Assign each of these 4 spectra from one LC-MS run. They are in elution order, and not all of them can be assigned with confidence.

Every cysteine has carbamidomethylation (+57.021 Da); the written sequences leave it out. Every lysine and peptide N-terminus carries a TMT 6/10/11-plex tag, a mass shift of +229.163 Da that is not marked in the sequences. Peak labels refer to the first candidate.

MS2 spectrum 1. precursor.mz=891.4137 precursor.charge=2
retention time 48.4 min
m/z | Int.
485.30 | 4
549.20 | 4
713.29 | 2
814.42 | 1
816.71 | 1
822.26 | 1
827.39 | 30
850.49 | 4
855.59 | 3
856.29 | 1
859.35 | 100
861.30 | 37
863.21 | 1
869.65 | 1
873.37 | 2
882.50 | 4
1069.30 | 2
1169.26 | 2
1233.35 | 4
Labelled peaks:
549.20 b(3)
882.50 prec-H2O²⁺
1233.35 y(11)
Proposed sequence: GM[Oxidation]DQGLLGM[Oxidation]CPGER (60%)

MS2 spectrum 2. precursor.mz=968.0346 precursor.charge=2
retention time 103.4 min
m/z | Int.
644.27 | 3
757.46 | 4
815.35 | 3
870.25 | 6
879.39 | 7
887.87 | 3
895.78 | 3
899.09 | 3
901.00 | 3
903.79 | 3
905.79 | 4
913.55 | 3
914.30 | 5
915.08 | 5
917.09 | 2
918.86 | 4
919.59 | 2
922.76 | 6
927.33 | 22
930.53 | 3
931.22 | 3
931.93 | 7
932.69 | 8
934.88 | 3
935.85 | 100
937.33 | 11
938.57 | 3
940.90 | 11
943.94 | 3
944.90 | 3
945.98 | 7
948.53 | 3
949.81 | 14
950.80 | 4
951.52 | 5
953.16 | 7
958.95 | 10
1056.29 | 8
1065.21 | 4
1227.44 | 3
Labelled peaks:
644.27 b(4)
870.25 b(6)
879.39 y(6)
958.95 prec-H2O²⁺
1056.29 b(8)
1065.21 y(8)
Proposed sequence: NNSVILADEM[Oxidation]GLGK (90%)

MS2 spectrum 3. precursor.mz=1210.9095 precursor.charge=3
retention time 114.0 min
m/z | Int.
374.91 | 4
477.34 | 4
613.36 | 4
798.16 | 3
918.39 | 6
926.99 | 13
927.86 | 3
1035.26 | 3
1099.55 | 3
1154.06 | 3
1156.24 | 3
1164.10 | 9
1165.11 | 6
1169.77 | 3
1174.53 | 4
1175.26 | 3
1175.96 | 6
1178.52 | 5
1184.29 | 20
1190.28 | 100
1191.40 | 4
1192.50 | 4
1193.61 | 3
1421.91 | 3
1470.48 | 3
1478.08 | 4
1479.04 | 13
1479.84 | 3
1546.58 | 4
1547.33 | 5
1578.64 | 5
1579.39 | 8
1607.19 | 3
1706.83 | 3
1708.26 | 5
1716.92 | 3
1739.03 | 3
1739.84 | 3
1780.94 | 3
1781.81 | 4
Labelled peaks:
374.91 y(4)²⁺
477.34 y(2)
798.16 y(11)²⁺
1190.28 b(9)
1191.40 b(9)+i
1478.08 y(23)²⁺
1546.58 b(12)-NH3
1706.83 y(12)-NH3
Proposed sequence: QGM[Oxidation]DLSANQDEETDQETFQLEIDRDTK (60%)

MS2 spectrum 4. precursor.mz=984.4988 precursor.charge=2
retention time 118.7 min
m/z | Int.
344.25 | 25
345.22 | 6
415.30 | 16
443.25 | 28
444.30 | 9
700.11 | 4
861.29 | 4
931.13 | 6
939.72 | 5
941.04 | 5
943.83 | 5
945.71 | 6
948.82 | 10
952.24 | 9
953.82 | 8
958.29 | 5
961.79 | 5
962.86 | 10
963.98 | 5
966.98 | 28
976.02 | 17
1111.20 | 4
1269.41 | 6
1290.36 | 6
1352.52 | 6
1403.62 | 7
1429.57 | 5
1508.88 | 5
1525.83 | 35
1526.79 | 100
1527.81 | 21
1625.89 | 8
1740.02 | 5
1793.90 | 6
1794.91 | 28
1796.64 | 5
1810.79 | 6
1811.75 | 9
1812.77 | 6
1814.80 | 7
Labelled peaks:
344.25 b(1)
415.30 a(2)
443.25 b(2)
444.30 b(2)+i
945.71 b(7)
1508.88 y(14)-NH3
1525.83 y(14)
1793.90 b(15)
Proposed sequence: NVPCGTSGGVMIYIDR (90%)

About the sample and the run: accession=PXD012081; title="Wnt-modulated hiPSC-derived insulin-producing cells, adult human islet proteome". In terms of species, the sample is from Homo sapiens. Recorded for this sample: run type: fraction series; material: hiPSC-derived pancreatic endocrine cells and adult pancreatic islets (mixed in TMT pool); extract: basic pH reversed-phase peptide fraction. The protease here was trypsin. Mass spectrometer Orbitrap Fusion, fragmentation CID. Low-resolution MS/MS; allow 0.5 m/z on fragment masses.